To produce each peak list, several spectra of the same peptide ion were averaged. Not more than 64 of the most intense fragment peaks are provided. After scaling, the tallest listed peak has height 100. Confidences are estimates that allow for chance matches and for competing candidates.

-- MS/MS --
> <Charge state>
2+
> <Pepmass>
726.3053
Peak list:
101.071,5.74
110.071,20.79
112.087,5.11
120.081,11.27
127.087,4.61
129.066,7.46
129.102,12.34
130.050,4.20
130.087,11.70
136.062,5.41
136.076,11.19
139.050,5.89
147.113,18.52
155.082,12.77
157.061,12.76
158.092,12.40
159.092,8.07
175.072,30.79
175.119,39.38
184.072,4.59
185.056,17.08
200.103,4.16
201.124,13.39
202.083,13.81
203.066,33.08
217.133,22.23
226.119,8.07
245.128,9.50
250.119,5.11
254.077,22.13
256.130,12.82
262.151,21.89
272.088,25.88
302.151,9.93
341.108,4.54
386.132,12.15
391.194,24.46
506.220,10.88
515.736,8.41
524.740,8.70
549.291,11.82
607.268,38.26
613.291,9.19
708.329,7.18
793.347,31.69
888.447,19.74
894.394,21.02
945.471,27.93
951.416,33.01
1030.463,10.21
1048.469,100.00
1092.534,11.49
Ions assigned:
ion	m/z
imm. R-NH3	112.087
int(PG-CO)	127.087
int(PG)	155.082
y(1)-NH3	158.092
imm. W	159.092
a(2)	175.072
y(1)	175.119
int(SN-H2O)	184.072
b(2)-H2O	185.056
int(SN)	202.083
b(2)	203.066
y(2)-NH3	245.128
int(PGT)	256.130
y(2)	262.151
b(3)-H2O	272.088
b(4)-H2O	386.132
y(3)	391.194
y(4)	506.220
y(9)-H2O++	515.736
y(9)++	524.740
y(5)	607.268
y(6)	793.347
y(7)	894.394
y(8)	951.416
y(9)-H2O	1030.463
y(9)	1048.469
Candidate sequences: {"DSSNPGTWTDESR": 0.99}
Modifications: none; Monoisotopic mass: 1450.5961 Da; Intensity explained: 64%; Cleavages seen: 10 of 12; Protein's organism: Escherichia coli

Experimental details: The material is from Escherichia coli. Fragment ions were generated by HCD.